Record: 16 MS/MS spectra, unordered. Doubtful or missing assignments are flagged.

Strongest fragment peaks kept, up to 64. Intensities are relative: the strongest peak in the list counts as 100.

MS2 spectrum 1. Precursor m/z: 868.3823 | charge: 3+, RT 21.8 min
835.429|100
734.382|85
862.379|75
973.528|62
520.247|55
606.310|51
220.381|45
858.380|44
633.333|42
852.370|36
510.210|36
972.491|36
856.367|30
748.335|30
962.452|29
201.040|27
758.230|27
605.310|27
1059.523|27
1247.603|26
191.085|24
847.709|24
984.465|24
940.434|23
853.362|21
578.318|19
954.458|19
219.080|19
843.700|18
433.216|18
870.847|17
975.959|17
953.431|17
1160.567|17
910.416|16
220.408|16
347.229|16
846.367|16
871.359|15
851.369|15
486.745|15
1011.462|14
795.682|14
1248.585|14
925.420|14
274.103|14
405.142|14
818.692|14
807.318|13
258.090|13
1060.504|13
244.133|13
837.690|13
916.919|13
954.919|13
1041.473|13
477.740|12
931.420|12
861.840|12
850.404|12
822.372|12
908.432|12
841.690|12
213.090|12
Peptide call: no reliable match

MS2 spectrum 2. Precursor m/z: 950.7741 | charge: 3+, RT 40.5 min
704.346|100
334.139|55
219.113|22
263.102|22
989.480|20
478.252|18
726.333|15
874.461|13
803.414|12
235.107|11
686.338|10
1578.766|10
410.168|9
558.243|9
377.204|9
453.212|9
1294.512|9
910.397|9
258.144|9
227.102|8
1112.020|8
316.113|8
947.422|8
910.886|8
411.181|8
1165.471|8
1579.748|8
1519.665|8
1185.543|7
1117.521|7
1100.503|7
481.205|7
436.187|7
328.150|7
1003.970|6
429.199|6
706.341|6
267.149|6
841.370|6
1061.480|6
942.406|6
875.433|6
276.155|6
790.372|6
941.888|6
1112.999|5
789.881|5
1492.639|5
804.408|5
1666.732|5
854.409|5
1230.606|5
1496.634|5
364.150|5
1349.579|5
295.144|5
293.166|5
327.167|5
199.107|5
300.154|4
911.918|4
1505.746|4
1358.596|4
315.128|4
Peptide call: no peptide assigned

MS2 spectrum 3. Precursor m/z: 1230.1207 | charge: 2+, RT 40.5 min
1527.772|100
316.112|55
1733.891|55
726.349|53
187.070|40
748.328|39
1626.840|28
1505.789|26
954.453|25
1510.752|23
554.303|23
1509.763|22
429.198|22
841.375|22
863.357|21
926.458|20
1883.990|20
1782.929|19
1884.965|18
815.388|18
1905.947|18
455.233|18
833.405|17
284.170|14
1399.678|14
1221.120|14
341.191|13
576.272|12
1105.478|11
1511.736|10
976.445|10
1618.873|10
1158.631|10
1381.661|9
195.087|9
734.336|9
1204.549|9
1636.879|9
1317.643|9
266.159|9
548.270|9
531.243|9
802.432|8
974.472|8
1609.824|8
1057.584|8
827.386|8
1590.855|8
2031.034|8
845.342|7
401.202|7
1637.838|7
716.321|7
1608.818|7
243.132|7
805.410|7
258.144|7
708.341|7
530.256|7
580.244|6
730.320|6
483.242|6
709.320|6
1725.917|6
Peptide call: GEELFTGVVPILVELDGDVNGHK + a sodium ion in place of a proton (+21.982 Da) (site open)
Posterior probability: 90%
From protein: Green fluorescent protein (GFP, P42212) | Location: 4-26
Peak labels: y2 = 284.170, y3 = 341.191, y4 = 455.233, y5 = 554.303, y7 = 726.349, y8 = 841.375, y9 = 954.453, y10 = 1105.478, y11 = 1204.549, y12 = 1317.643, y14 = 1527.772, y15 = 1626.840, y16 = 1725.917, y17 = 1782.929, y18 = 1883.990, y19 = 2031.034, b2 = 187.070, b3 = 316.112, b4 = 429.198, b5 = 576.272, b7 = 734.336, b8 = 833.405, b14 = 1505.789, b15 = 1618.873, b16 = 1733.891, b18 = 1905.947, y2-H2O = 266.159, y7-H2O = 708.341, y7-NH3 = 709.320, y14-H2O = 1509.763, y14-NH3 = 1510.752, y15-H2O = 1608.818, y15-NH3 = 1609.824, y15-NH3++ = 805.410, b7-H2O = 716.321, b8-H2O = 815.388, a4 = 401.202, a5 = 548.270, parent-H2O++ = 1221.120, int. GH = 195.087, int. EL = 243.132, int. TGV = 258.144

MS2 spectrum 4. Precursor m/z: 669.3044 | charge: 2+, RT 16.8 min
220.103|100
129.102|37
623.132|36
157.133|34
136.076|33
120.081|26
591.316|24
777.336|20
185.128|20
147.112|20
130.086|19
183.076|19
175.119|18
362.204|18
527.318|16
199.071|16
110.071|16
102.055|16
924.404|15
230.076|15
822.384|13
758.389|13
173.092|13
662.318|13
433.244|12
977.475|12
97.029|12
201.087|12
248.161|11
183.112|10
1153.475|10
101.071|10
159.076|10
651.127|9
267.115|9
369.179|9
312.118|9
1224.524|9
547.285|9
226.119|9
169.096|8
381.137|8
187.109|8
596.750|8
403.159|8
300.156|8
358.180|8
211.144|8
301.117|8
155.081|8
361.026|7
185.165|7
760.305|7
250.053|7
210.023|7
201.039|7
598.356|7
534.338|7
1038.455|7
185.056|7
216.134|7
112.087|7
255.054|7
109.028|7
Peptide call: IADNFDN[+0.9840]NANTK
Posterior probability: 80%
Alternative assignments: IADNFDNN[+0.9840]ANTK, 15%
The site of the modification is ambiguous.
From protein: Phosphoglycerate kinase (PGK, P27362) | Location: 287-298
Peak labels (best match): y1 = 147.112, y2 = 248.161, y3 = 362.204, y4 = 433.244, y5 = 547.285, y6 = 662.318, y7 = 777.336, y8 = 924.404, y9 = 1038.455, y10 = 1153.475, y11 = 1224.524, b2 = 185.128, b3 = 300.156, y1-H2O = 129.102, y1-NH3 = 130.086, y7-NH3 = 760.305, a2 = 157.133, int. ADN = 301.117, Imm-F = 120.081

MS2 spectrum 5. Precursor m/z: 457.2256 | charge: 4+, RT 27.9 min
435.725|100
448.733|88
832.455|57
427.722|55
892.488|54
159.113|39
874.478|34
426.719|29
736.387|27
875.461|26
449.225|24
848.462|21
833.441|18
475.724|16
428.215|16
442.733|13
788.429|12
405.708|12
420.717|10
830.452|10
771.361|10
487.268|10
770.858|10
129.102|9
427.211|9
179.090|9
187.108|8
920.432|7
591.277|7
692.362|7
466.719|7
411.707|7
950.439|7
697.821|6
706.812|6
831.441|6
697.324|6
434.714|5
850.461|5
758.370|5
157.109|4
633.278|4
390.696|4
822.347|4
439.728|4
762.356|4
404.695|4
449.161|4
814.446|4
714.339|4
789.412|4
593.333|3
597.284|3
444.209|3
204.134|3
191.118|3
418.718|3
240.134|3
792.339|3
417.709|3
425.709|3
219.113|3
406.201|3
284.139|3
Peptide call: no confident match

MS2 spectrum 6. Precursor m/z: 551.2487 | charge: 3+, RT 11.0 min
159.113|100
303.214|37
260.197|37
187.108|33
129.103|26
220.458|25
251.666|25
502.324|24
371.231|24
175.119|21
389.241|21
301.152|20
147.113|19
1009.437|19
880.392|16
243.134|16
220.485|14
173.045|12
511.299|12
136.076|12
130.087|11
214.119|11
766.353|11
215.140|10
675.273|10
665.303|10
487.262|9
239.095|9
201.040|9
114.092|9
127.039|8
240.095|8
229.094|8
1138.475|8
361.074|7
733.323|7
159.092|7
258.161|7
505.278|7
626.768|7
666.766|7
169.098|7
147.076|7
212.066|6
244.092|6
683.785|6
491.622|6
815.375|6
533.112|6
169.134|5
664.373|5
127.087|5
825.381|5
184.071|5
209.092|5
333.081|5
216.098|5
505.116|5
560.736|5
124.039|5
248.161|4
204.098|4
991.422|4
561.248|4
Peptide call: SVVNNEENTC[+57.0215]SDKR
Posterior probability: 99%
Modifications: carbamidomethylation on C10 | Share of listed intensity explained: 39% | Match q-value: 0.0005 | From protein: Aminopeptidase N (M1AAP, O96935) | Location: 131-144
Peak labels: y1 = 175.119, y2 = 303.214, y4 = 505.278, y5 = 665.303, y6 = 766.353, y7 = 880.392, y8 = 1009.437, y9 = 1138.475, y10++ = 626.768, y11++ = 683.785, y12++ = 733.323, b2 = 187.108, y4-H2O = 487.262, y8-H2O = 991.422, y9-H2O++ = 560.736, y11-NH3++ = 675.273, b2-H2O = 169.098, a2 = 159.113

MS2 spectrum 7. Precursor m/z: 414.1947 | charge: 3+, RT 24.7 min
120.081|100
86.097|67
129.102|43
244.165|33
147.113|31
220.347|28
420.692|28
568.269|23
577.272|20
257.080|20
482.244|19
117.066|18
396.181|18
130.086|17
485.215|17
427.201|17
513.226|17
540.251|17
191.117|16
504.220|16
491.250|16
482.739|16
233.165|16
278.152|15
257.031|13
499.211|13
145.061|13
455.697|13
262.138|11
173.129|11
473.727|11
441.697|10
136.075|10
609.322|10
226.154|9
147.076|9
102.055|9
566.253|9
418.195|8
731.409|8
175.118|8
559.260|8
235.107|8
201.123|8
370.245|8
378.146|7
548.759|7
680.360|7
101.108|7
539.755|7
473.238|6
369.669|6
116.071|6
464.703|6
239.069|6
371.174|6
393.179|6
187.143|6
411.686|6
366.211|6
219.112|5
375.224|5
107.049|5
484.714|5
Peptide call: SGDSALVSLEPK, carrying a calcium ion in place of two protons (+37.947 Da) at an undetermined site
Posterior probability: 40%
Peak labels: y1 = 147.113, y2 = 244.165, y9++ = 491.250, y10++ = 548.759, y11++ = 577.272, b2 = 145.061, y1-H2O = 129.102, y1-NH3 = 130.086, y2-H2O = 226.154, y9-H2O++ = 482.244, y9-NH3++ = 482.739, y10-H2O++ = 539.755, y10-NH3++ = 540.251, y11-H2O++ = 568.269, b6-H2O = 513.226, a2 = 117.066, Imm-L/I = 86.097, Imm-K = 101.108

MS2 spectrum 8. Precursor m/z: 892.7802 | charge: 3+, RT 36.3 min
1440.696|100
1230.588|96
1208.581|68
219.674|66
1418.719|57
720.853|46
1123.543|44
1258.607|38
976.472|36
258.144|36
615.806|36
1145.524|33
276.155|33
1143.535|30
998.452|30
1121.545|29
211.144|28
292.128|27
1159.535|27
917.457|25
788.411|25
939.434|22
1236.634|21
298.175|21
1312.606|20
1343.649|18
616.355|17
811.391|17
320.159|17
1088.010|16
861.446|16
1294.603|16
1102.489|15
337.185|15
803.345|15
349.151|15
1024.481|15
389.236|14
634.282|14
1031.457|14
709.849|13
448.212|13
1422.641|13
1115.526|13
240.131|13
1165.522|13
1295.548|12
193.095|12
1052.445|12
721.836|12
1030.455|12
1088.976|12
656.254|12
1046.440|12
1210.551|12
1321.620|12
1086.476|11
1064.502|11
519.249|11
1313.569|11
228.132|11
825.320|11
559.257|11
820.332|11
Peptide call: VGYQADKVDFIPISGFEGDNLIEK, carrying a sodium ion in place of a proton (+21.982 Da) at an undetermined site
Posterior probability: 90%
From protein: Elongation factor 1-alpha (PF3D7_1357000, Q8I0P6) | Location: 179-202
Peak labels: y2 = 276.155, y3 = 389.236, y5 = 616.355, y7 = 788.411, y8 = 939.434, y10 = 1143.535, y12 = 1343.649, y13 = 1440.696, y13++ = 720.853, b3 = 320.159, b4 = 448.212, b5 = 519.249, b6 = 634.282, b8 = 861.446, b9 = 976.472, b10 = 1123.543, b11 = 1236.634, b20++ = 1088.010, y2-H2O = 258.144, int. SGF = 292.128, int. PIS = 298.175, int. GYQ = 349.151

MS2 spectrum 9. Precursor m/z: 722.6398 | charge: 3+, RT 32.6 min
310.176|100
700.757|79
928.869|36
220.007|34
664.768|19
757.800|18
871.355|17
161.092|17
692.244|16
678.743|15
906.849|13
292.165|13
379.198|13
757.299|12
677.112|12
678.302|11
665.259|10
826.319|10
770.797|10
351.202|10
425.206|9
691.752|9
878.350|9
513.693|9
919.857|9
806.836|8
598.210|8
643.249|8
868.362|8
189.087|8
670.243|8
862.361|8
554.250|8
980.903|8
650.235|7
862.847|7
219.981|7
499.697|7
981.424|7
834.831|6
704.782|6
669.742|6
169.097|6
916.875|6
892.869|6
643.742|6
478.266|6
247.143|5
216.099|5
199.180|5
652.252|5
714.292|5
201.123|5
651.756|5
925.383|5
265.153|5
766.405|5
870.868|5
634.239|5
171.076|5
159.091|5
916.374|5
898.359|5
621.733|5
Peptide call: TSQNSELNNMQDLVEDYK with a potassium ion in place of a proton (+37.956 Da); the site is not settled
Posterior probability: 40%
Peak labels: y2 = 310.176, y3 = 425.206, y4 = 554.250, y6 = 766.405, y14++ = 868.362, y15++ = 925.383, b2 = 189.087, y2-H2O = 292.165, y15-H2O++ = 916.374, y15-NH3++ = 916.875, y16-NH3++ = 980.903, b2-H2O = 171.076, a2 = 161.092

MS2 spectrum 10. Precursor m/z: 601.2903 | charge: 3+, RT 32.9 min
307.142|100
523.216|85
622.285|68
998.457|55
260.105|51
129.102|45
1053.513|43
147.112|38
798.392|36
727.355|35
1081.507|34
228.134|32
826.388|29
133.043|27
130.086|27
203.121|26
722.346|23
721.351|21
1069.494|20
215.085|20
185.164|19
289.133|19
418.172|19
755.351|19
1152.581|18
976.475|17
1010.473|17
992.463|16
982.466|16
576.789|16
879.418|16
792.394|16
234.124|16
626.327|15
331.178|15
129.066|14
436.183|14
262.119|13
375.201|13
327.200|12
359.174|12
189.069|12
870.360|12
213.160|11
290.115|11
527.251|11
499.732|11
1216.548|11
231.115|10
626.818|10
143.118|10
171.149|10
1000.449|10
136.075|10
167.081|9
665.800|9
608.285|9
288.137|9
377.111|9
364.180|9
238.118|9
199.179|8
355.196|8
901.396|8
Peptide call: no confident match

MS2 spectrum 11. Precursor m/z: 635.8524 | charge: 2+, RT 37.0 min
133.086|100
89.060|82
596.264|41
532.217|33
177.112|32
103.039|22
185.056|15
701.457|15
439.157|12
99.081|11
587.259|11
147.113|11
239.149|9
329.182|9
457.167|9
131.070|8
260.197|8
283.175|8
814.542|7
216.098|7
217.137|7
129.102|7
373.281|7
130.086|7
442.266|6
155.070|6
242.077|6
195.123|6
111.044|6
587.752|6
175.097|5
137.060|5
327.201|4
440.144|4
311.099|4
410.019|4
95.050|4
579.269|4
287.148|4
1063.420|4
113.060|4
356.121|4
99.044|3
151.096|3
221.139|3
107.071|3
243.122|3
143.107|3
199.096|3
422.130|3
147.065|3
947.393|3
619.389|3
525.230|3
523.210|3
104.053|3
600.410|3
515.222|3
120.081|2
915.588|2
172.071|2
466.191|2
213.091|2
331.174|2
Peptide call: SN[-17.0265]GNTLTNILLK
Posterior probability: 70%
Peak labels: y1 = 147.113, y2 = 260.197, y3 = 373.281, y5 = 600.410, y6 = 701.457, y7 = 814.542, y8 = 915.588, b2 = 185.056, b3 = 242.077, b4 = 356.121, b5 = 457.167, y1-H2O = 129.102, y1-NH3 = 130.086, b5-H2O = 439.157, b5-NH3 = 440.144

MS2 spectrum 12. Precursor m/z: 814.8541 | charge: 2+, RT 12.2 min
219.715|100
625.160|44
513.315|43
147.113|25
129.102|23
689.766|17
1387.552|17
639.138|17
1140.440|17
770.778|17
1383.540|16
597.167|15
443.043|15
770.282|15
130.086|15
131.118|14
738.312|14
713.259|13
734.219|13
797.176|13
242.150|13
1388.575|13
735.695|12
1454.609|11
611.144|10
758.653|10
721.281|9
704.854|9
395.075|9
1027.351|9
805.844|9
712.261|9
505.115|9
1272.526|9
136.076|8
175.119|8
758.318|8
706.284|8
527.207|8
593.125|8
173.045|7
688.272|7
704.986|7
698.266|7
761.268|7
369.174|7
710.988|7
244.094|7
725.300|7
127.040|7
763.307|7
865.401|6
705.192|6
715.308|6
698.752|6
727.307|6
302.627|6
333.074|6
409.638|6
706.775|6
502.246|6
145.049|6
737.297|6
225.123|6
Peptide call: IQDSTSNEQDENVK + a sodium ion in place of a proton (+21.982 Da) (site open)
Posterior probability: 40%
Peak labels: y1 = 147.113, y11 = 1272.526, y12 = 1387.552, y13++ = 758.318, b2 = 242.150, b10 = 1140.440, b12 = 1383.540, y1-H2O = 129.102, y1-NH3 = 130.086, b2-NH3 = 225.123, parent-H2O++ = 805.844

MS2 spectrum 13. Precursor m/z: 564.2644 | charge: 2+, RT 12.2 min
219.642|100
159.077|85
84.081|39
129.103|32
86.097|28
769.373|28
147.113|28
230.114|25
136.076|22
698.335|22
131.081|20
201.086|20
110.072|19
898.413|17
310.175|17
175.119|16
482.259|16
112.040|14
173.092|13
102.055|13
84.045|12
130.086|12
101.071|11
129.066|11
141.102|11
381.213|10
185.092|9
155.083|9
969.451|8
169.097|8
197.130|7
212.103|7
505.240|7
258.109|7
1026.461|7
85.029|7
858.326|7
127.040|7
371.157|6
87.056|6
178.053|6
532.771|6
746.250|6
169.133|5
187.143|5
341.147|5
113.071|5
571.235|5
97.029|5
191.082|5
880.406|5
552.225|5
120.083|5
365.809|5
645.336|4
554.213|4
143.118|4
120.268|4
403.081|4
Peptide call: TGAEASETAYK
Posterior probability: 99%
Modifications: none | Share of listed intensity explained: 51% | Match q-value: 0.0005 | From protein: Ornithine aminotransferase (OAT, Q6LFH8) | Location: 111-121
Peak labels: y1 = 147.113, y2 = 310.175, y3 = 381.213, y4 = 482.259, y6 = 698.335, y7 = 769.373, y8 = 898.413, y9 = 969.451, b2 = 159.077, b3 = 230.114, y1-H2O = 129.103, y1-NH3 = 130.086, y8-H2O = 880.406, b3-H2O = 212.103, b4-H2O = 341.147, a2 = 131.081, int. GAE = 258.109, Imm-E-H2O = 84.045, Imm-K-NH3 = 84.081, Imm-E = 102.055, Imm-Y = 136.076

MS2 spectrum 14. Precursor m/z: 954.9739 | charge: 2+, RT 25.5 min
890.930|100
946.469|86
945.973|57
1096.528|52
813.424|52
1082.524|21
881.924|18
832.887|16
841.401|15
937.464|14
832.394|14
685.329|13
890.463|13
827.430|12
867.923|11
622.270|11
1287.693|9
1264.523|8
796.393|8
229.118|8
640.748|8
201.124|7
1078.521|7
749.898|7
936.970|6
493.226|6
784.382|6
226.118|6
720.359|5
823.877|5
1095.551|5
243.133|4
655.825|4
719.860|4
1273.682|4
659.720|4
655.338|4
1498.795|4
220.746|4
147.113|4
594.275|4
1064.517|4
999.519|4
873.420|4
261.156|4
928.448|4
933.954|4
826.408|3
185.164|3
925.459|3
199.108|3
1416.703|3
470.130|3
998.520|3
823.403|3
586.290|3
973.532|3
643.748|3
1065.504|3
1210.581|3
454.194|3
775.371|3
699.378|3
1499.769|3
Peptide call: no confident match

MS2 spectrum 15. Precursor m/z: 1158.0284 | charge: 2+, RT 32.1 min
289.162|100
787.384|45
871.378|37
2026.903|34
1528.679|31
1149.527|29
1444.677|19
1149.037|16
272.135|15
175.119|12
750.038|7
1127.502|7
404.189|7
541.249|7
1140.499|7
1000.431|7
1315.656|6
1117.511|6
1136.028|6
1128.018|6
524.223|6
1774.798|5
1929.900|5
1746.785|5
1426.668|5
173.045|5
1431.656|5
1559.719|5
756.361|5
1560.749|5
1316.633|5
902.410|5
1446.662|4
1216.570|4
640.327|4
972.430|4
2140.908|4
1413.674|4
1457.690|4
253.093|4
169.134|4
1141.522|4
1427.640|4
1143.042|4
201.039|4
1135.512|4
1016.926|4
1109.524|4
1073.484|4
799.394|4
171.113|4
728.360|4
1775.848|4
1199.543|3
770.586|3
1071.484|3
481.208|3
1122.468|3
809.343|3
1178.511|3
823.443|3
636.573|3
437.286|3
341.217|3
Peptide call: GILGYTEDEVVSQDFVHDNR, carrying a sodium ion in place of a proton (+21.982 Da) at an undetermined site
Posterior probability: 90%
From protein: Glyceraldehyde-3-phosphate dehydrogenase (PF3D7_1462800, Q8IKK7) | Location: 275-294
Peak labels: y1 = 175.119, y2 = 289.162, y3 = 404.189, y4 = 541.249, y5 = 640.327, y6 = 787.384, y7 = 902.410, y9 = 1117.511, y10 = 1216.570, y11 = 1315.656, y12 = 1444.677, y13 = 1559.719, b2 = 171.113, b4 = 341.217, b7 = 756.361, b8 = 871.378, b9 = 1000.431, b13 = 1413.674, b14 = 1528.679, b16 = 1774.798, b18 = 2026.903, b19 = 2140.908, y2-NH3 = 272.135, y4-NH3 = 524.223, y10-NH3 = 1199.543, y12-H2O = 1426.668, y12-NH3 = 1427.640, a7 = 728.360, a9 = 972.430, parent-H2O++ = 1149.037, parent-NH3++ = 1149.527, int. HD = 253.093

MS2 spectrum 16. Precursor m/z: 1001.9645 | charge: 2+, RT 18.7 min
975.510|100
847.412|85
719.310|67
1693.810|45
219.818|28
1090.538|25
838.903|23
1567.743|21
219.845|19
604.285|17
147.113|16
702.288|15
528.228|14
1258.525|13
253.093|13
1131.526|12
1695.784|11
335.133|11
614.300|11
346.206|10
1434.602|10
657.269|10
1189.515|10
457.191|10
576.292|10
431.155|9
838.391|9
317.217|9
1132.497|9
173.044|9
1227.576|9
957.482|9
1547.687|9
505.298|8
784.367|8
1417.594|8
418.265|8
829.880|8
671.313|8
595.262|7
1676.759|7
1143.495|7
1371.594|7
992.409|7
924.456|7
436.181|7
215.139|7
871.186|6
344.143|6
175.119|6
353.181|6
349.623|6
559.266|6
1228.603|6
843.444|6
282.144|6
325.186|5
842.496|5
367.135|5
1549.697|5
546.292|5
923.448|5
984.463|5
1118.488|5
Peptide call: NGYTPVLDC[+71.0371]HTSHISC[+57.0215]K
Posterior probability: 35%
Peak labels: y1 = 147.113, y9 = 1143.495, y10 = 1258.525, y11 = 1371.594, y13 = 1567.743, y13++ = 784.367, b3 = 335.133, b4 = 436.181

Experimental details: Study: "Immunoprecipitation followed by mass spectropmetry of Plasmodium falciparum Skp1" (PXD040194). Organism(s): Plasmodium falciparum 3D7. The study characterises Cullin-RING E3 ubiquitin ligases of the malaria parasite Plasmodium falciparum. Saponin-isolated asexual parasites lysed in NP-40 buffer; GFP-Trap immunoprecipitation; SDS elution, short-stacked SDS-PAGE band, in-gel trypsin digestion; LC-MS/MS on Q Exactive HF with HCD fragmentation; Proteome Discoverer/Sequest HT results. Peptides were produced with trypsin as the protease. Instrument = Q Exactive HF; fragmentation = HCD.